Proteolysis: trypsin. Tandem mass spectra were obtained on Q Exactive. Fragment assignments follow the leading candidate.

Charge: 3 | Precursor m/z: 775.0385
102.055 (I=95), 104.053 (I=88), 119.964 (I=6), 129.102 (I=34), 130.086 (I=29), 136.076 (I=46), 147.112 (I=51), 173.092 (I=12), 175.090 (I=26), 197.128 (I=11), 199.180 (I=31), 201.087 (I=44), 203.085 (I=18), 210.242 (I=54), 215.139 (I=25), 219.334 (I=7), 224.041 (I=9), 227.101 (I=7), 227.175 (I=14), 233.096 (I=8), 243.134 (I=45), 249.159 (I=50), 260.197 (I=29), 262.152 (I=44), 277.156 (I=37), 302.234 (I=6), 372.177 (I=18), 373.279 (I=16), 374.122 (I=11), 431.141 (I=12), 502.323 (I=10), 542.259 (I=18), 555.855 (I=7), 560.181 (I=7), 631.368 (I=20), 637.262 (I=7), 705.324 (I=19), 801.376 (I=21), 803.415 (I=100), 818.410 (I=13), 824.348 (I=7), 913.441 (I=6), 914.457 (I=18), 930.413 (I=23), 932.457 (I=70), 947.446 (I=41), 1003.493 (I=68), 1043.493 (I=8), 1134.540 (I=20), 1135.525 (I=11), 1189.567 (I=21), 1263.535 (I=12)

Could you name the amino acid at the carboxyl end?
Lysine (K)

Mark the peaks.
803.415 = y7; 102.055 = imm. E; 104.053 = imm. M; 932.457 = y8; 1003.493 = y9; 147.112 = y1; 249.159 = a2; 136.076 = imm. Y; 243.134 = int(IE); 201.087 = int(AE); 947.446 = b8; 277.156 = b2; 129.102 = y1-H2O; 199.180 = int(LL-CO); 130.086 = y1-NH3; 260.197 = y2; 175.090 = int(MA-CO); 215.139 = int(IE-CO); 930.413 = b8-NH3; 801.376 = b7-NH3; 1189.567 = b10; 631.368 = y5; 1134.540 = y10; 705.324 = b6; 914.457 = y8-H2O; 203.085 = int(MA); 372.177 = int(EIE); 373.279 = y3; 227.175 = int(LL); 818.410 = b7; 431.141 = int(EGDE); 173.092 = int(AE-CO); 374.122 = int(DEE); 502.323 = y4; 1043.493 = b9-NH3

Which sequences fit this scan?
YLAENNIEIEMAEGDEELLK 0.99

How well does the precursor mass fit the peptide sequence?
With a calculated m/z of 775.0385, the error comes to 0.0 ppm.

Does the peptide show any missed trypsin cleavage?
No site was missed.

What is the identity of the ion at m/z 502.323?
Ion y4 is the peak at m/z 502.323: the last 4 residues (ELLK), charge 1+.

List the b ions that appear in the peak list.
b2, b6, b7, b8 and b10.